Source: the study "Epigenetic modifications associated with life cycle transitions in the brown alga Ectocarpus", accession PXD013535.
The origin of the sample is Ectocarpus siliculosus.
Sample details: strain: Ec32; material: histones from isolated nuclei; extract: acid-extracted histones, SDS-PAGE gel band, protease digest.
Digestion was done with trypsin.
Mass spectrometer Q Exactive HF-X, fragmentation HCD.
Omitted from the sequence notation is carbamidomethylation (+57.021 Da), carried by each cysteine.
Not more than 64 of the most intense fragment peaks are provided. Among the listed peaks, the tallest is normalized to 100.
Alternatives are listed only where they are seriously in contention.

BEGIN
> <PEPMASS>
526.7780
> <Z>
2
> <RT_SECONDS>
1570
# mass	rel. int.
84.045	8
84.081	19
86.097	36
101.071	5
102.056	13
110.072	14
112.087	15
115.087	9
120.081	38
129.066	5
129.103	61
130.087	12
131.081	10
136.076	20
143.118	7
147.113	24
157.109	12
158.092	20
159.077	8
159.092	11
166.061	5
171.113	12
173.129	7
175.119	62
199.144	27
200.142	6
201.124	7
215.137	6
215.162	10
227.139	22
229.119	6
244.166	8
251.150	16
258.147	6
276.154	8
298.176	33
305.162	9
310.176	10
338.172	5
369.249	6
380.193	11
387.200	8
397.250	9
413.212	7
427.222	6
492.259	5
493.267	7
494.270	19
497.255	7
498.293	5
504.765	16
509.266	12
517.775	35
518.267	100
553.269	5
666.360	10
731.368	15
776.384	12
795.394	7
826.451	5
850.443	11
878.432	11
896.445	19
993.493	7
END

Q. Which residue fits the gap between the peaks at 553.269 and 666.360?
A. The gap equals 113.091 and corresponds to leucine or isoleucine (L/I), which has a residue mass of 113.084.

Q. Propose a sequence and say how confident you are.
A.
- RTELSSGFR	99%

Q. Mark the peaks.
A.
mz,ion
84.045,immonium E-H2O
86.097,immonium L/I
102.056,immonium E
112.087,immonium R-NH3
120.081,immonium F
157.109,y1-H2O
158.092,y1-NH3
175.119,y1
305.162,y2-NH3
387.200,b3
517.775,prec-H2O++
518.267,prec-NH3++
553.269,y5
666.360,y6
731.368,b7
795.394,y7
850.443,a8
878.432,b8
896.445,y8

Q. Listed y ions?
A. y1, y5, y6, y7 and y8.

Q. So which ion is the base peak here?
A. Ion prec-NH3++ is the peak at m/z 518.267: the whole peptide after loss of ammonia.